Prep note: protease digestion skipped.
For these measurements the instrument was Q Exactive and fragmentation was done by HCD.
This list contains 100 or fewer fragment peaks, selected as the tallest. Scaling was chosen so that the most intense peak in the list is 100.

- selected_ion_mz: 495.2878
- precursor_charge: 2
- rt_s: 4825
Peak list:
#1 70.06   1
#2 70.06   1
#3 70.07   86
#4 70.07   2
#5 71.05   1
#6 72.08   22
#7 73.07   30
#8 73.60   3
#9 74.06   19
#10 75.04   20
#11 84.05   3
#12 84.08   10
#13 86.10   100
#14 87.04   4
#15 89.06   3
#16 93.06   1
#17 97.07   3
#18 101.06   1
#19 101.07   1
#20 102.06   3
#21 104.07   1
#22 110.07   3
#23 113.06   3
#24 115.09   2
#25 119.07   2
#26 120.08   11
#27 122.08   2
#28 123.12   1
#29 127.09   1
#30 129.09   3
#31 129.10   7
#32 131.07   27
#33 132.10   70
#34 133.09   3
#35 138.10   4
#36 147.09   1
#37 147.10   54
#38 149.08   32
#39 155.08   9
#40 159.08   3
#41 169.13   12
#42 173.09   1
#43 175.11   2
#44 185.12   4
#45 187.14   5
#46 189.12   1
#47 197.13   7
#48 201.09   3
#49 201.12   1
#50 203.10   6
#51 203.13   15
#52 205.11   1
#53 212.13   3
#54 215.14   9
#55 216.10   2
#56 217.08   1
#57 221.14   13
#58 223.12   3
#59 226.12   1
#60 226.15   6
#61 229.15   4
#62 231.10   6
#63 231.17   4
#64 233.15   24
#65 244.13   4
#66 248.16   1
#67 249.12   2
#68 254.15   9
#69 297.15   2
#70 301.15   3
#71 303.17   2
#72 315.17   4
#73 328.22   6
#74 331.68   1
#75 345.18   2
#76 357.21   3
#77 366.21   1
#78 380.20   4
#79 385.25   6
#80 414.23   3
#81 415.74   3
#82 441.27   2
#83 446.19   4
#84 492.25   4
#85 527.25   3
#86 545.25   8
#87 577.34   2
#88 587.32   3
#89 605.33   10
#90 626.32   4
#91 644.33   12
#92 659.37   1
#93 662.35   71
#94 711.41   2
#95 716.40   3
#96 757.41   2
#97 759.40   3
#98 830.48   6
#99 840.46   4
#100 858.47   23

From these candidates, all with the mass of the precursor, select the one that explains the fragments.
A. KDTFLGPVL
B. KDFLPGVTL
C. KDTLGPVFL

Choice A (KDTFLGPVL).

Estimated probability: 0.99
Ions assigned: 132.10: y1 | 231.17: y2 | 328.22: y3 | 385.25: y4 | 244.13: b2 | 345.18: b3 | 492.25: b4 | 605.33: b5 | 303.17: b5++ | 662.35: b6 | 331.68: b6++ | 759.40: b7 | 380.20: b7++ | 858.47: b8 | 226.12: b2-H2O | 587.32: b5-H2O | 644.33: b6-H2O | 840.46: b8-H2O | 577.34: a5 | 830.48: a8 | 127.09: internal GP-CO | 155.08: internal GP | 169.13: internal PV-CO | 197.13: internal PV | 217.08: internal DT | 249.12: internal TF | 254.15: internal GPV | 70.07: immonium P | 72.08: immonium V | 74.06: immonium T | 84.08: immonium K-NH3 | 86.10: immonium L/I | 120.08: immonium F